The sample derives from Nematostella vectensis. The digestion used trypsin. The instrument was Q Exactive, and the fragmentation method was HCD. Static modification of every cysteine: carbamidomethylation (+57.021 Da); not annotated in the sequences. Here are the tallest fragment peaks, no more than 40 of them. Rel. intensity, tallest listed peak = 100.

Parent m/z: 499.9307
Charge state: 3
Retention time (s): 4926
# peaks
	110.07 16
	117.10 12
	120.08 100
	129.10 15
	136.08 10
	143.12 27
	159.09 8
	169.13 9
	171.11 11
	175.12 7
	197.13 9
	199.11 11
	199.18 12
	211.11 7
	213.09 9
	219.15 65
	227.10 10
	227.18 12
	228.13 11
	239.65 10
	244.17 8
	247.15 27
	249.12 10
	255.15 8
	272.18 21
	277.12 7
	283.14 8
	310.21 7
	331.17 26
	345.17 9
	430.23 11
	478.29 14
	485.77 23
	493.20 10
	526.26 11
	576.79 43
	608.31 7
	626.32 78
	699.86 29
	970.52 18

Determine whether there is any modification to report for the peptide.
None.

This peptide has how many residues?
It has 12 residues.

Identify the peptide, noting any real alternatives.
VFVTTEVEDRFR [0.99]

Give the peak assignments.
[(175.12, "y1 +R"), (478.29, "y3 +RF"), (239.65, "y3++"), (526.26, "y8++"), (576.79, "y9++ +T"), (626.32, "y10++ +V"), (699.86, "y11++ +F"), (247.15, "b2 +VF"), (219.15, "a2"), (120.08, "imm. F")]

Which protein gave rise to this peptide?
Calponin-homology (CH) domain-containing protein (NEMVEDRAFT_v1g239614, A7RNL3), residues 3072 to 3083.

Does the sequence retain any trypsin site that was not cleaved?
Yes, 1; the enzyme did not cut after R10.